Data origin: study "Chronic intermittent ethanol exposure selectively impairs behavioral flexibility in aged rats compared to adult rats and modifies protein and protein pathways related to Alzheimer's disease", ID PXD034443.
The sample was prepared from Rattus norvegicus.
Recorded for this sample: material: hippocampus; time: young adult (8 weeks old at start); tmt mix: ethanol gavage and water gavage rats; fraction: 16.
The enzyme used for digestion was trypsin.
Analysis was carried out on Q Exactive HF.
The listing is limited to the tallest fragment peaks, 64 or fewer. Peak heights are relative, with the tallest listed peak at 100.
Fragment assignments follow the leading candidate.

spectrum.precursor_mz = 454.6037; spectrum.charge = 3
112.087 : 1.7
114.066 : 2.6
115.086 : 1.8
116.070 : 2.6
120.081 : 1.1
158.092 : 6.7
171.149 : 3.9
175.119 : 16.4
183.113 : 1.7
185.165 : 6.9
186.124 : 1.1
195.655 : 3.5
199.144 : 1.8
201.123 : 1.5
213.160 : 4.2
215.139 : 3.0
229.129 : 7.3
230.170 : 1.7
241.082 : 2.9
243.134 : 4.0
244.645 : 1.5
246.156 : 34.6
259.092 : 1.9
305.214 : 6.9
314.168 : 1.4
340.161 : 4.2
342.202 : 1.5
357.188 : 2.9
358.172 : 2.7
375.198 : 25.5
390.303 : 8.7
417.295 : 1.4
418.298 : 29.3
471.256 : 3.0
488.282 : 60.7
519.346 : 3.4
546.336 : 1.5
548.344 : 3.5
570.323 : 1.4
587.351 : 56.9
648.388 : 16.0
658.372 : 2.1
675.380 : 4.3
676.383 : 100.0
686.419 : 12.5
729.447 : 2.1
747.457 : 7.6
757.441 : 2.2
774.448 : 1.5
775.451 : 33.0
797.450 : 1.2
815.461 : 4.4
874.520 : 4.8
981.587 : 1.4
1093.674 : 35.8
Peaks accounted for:
y1 +R	175.119
y2 +A	246.156
y3 +E	375.198
y4 +L	488.282
y4 2+	244.645
y5 +V	587.351
y6 +V	686.419
y7 +E	815.461
b1 +[+304.2071]-I	418.298
b3 +EE	676.383
b4 +V	775.451
b5 +V	874.520
y1-NH3	158.092
y2-NH3	229.129
y3-H2O	357.188
y3-NH3	358.172
y4-NH3	471.256
y5-NH3	570.323
y7-H2O	797.450
b3-H2O	658.372
b4-H2O	757.441
a1	390.303
a2	519.346
a3	648.388
a4	747.457
internal VV-CO	171.149
internal VL-CO	185.165
internal VV	199.144
internal VL	213.160
internal LE-CO	215.139
internal EE-H2O	241.082
internal LE	243.134
internal EE	259.092
internal VLE	342.202
R-NH3 immonium	112.087
whole tag	305.214
Proposed peptides:
#1 [+304.2071]-IEEVVLEAR - 99%
Modified residues: a TMTpro tag on the N-terminus | Elemental formula: C54[13C]7H105N13[15N]2O19 | Theoretical neutral mass: 1360.7887 Da | From protein: Glycogen debranching enzyme (Agl, A6HVA9) | Taxon: Rattus norvegicus